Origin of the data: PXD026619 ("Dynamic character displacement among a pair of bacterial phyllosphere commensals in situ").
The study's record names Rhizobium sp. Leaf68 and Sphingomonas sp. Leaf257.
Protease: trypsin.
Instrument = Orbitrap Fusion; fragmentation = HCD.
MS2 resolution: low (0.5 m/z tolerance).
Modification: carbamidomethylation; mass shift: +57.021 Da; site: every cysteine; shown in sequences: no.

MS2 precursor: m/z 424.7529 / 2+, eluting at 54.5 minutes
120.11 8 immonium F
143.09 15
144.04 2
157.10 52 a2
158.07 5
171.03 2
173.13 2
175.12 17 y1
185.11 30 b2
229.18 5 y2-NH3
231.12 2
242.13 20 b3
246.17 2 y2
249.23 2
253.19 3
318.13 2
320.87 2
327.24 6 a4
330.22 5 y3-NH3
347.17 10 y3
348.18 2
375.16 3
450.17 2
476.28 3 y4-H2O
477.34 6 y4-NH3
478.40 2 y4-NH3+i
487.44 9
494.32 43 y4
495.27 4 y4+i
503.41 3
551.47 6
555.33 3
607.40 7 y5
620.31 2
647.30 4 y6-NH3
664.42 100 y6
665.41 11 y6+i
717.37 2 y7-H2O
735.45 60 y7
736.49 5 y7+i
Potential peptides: {"IAGLFTAR": "firm"}
Mass error: -0.4 ppm
Matched intensity: 86%
Bonds covered: 7 of 7
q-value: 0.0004
Residues the ladder does not order: none